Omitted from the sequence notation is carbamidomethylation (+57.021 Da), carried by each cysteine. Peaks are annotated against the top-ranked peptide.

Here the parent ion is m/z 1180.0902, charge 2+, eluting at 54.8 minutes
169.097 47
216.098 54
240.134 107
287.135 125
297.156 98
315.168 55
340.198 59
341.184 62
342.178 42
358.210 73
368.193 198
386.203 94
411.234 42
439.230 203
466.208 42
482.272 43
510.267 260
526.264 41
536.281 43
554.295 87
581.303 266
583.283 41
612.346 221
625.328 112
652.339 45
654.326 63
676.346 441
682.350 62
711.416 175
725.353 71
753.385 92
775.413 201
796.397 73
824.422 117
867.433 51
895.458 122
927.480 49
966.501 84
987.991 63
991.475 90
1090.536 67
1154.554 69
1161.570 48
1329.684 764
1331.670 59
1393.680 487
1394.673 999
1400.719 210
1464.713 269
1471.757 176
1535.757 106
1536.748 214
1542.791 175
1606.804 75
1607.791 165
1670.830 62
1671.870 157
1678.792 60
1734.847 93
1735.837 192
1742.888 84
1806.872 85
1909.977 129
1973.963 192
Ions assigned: y13-CH4SO 1329.684, y13 1393.680, y6 676.346, y14 1464.713, y6-CH4SO 612.346, y14-CH4SO 1400.719, internal-PAAGAA 439.230, y7 775.413, b5-H2O 368.193, y18 13C 1735.837, y21 1973.963, y15-CH4SO 1471.757, y16-CH4SO 1542.791, y7-CH4SO 711.416, y21-CH4SO 1909.977, b12 895.458, b11 824.422, b8 625.328, b3-H2O 240.134, y15 1535.757, b4-H2O 297.156, b5 386.203, y18 1734.847, b10 753.385, y9 991.475, b7 554.295, b13 966.501, y16 1606.804, a5 358.210, y10 1154.554, b9 682.350, b4 315.168, internal-SGA 216.098, b7-H2O 536.281, y4 466.208
Match: AVSGAPAAGAAAAPAAYTDVPISGM(+15.99)R
Reliability: 99%
Competing matches: none
Formula: C101H163N29O34S | Mass error: +0.9 ppm | Backbone bonds with an ion: 14 of 25 | Protein: Acetyltransferase component of pyruvate dehydrogenase complex (SMACR_09047, A0A8S8ZK53) | Residues: 213-238 | Taxon: Sordaria macrospora | Order taken from the database: A1-G4, P6-A7, P14-A16, T18-D19, P21-I22, S23-R26

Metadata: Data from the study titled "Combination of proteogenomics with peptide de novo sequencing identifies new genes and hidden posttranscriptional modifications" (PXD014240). The biological material was derived from Sordaria macrospora. Experimental condition: strain: R19027 (wild type); genotype: wild type; genome: PRJNA391581; material: mycelium; time: 7 days; medium: BMM liquid medium; method: trypsin digestion, pH 8. The sample was digested using trypsin.